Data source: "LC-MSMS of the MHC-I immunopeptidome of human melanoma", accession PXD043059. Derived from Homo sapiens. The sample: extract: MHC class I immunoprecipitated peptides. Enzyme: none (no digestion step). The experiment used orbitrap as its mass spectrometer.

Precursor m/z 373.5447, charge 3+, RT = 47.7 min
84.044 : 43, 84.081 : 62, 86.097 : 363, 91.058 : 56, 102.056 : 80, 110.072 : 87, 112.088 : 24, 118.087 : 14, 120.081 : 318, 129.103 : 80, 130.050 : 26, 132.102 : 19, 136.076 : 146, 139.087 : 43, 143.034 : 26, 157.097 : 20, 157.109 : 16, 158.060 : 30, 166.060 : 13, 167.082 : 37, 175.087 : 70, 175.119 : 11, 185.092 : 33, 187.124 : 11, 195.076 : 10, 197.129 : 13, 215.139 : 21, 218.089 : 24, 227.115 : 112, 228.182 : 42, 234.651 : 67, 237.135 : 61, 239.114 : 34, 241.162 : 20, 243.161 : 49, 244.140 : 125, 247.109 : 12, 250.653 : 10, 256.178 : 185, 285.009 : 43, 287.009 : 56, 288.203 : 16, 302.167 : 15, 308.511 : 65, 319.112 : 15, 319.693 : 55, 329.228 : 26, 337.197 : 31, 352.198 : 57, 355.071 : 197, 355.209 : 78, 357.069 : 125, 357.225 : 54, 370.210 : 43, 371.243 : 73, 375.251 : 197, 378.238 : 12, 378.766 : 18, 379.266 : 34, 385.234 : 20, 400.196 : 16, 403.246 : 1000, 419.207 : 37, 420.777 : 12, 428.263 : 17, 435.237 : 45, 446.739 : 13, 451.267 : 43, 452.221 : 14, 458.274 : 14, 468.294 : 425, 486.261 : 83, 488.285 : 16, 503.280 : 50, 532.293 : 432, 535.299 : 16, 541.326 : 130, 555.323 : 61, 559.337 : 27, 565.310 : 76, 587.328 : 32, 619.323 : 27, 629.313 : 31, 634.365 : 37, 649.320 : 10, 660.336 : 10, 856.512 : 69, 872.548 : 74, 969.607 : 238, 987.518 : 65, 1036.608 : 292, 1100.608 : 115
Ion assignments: y1 at 132.102 | y2 at 288.203 | y3 at 435.237 | y4 at 532.293 | y5 at 619.323 | b2 at 256.178 | b3 at 403.246 | b4^2 at 250.653 | b5 at 587.328 | b8 at 987.518 | y3-CH4SO at 371.243 | y4-CH4SO at 468.294 | y5-CH4SO at 555.323 | b3-H2O at 385.234 | a2 at 228.182 | a3 at 375.251 | a5 at 559.337 | immonium L/I at 86.097 | immonium R-NH3 at 112.088 | immonium F at 120.081
ID: RVFPSPM(ox)RI
Reliability: 99%
PTMs: oxidation on M7; Elemental formula: C50H83N15O12S; Error: +5.0 ppm; Intensity explained: 47%; Protein match: Inactive phospholipase C-like protein 2 (PLCL2, Q9UPR0); Location: 674-682; Taxon: Homo sapiens; Observed mass: 1117.612 Da